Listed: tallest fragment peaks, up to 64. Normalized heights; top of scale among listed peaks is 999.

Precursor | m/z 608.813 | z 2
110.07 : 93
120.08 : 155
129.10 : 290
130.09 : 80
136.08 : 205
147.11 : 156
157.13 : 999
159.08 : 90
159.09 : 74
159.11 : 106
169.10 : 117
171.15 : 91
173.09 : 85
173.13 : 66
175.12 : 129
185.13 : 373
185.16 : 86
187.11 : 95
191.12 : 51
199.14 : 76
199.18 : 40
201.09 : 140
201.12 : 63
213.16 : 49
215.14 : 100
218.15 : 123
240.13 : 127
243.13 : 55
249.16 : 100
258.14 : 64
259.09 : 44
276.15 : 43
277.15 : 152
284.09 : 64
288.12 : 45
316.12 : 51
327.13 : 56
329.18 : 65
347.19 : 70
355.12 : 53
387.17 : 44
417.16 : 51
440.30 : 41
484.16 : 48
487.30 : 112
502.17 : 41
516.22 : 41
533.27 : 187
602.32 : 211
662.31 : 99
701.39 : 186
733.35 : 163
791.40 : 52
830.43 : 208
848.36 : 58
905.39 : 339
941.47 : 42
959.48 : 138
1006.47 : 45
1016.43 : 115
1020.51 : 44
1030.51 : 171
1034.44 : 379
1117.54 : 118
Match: VSAEEVDAAVAR (99%)
Chemical formula: C50H85N15O20; Calculated mass: 1215.6095 Da; Intensity explained: 24%; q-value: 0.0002; Precursor neutral mass: 1215.611 Da; Order not shown by the fragments: A8-A11
Marked peaks: 159.11 -> a2, 169.10 -> b2-H2O, 175.12 -> y1, 187.11 -> b2, 240.13 -> b3-H2O, 258.14 -> b3, 288.12 -> internal SAE, 487.30 -> y5, 602.32 -> y6, 701.39 -> y7, 830.43 -> y8, 941.47 -> y9-H2O, 959.48 -> y9, 1030.51 -> y10, 1117.54 -> y11
Probable co-eluting peptide: ALEGDAEWEAK (2+), giving 147.11 -> y1, 185.13 -> b2, 218.15 -> y2, 347.19 -> y3, 533.27 -> y4, 662.31 -> y5, 733.35 -> y6, 905.39 -> y8, 1034.44 -> y9

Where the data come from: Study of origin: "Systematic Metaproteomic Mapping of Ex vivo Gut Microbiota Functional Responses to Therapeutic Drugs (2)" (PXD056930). Experimental condition: organism: human gut metagenome; material: feces (ex vivo cultured gut microbiota). The enzyme used for digestion was trypsin. Instrument and fragmentation method: Orbitrap Exploris 480, HCD.